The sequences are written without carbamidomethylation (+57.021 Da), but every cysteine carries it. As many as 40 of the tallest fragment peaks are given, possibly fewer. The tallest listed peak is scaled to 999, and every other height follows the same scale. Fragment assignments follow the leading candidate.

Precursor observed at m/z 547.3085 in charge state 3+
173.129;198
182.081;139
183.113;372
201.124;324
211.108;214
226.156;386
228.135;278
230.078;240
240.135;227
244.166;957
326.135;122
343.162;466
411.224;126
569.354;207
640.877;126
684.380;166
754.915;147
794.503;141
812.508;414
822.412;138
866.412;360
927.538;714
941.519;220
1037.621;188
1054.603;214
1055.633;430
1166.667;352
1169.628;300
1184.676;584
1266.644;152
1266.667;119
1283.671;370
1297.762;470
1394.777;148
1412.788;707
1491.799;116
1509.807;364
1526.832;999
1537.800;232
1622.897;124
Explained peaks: 244.166 -> y2 +PK; 812.508 -> y7; 927.538 -> y8 +D; 1055.633 -> y9 +K; 1184.676 -> y10 +E; 1297.762 -> y11 +L; 1412.788 -> y12 +D; 1526.832 -> y13 +N; 228.135 -> b2 +LN; 343.162 -> b3 +D; 226.156 -> y2-H2O; 1037.621 -> y9-H2O; 1166.667 -> y10-H2O; 640.877 -> y11-NH3²⁺; 1394.777 -> y12-H2O; 1509.807 -> y13-NH3; 754.915 -> y13-H2O²⁺; 211.108 -> b2-NH3; 326.135 -> b3-NH3; 230.078 -> internal ND
What it could be:
#1 LNDLEKDINRGKPK (confident, 99%)
Formula: C70H122N22O23 | Calculated monoisotopic mass: 1638.9053 Da | Cleavages seen: 8 of 13 | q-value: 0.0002 | Organism: Caenorhabditis elegans | Termini: one end was not made by the enzyme

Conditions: Taxon: Caenorhabditis elegans. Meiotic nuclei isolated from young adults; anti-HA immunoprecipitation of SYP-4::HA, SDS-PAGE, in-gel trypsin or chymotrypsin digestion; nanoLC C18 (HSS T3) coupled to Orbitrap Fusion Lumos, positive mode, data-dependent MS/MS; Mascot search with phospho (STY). Experimental condition: strain: syp-4::ha(ie29); gfp::cosa-1(meIs8); genotype: HA-tagged SYP-4, GFP-tagged COSA-1; material: meiotic nuclei from germline; time: young adult (48 hours after L1); medium: peptone-enriched nematode growth medium with E. coli OP50; treatment: bait: anti-HA antibody (SYP-4::HA); extract: anti-HA immunoprecipitation, in-gel digestion. Digestion protease: chymotrypsin.